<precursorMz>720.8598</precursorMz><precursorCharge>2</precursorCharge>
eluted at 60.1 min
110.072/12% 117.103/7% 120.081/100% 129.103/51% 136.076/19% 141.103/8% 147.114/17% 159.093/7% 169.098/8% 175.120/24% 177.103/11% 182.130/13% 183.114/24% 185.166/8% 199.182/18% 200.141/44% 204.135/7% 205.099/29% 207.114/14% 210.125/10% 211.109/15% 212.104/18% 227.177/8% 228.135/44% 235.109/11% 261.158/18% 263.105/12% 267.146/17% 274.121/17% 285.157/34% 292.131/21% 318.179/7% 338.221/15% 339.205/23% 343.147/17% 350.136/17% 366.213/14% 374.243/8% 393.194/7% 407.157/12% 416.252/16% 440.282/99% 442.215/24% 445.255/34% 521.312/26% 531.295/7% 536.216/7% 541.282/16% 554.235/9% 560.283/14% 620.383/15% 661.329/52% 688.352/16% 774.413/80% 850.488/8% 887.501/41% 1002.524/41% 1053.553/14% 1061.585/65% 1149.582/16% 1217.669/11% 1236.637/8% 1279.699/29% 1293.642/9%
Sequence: FGSFDILTDNGVR, near certain, 99%
PTMs: none | Molecular formula: C64H97N17O21 | Intensity explained: 38% | Cleavages seen: 10 of 12 | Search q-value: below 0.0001 | Measured neutral mass: 1439.705 Da
Ion assignments:
120.08	imm. F
175.12	y1
177.10	a2
205.10	b2
274.12	b3-H2O
292.13	b3
350.14	int. SFD
407.16	int. GSFD
445.26	y4
536.22	b5-H2O
554.24	b5
560.28	y5
661.33	y6
774.41	y7
887.50	y8
1002.52	y9
1149.58	y10
1236.64	y11
1293.64	y12

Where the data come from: Digestion protease: trypsin. Fragmented using HCD.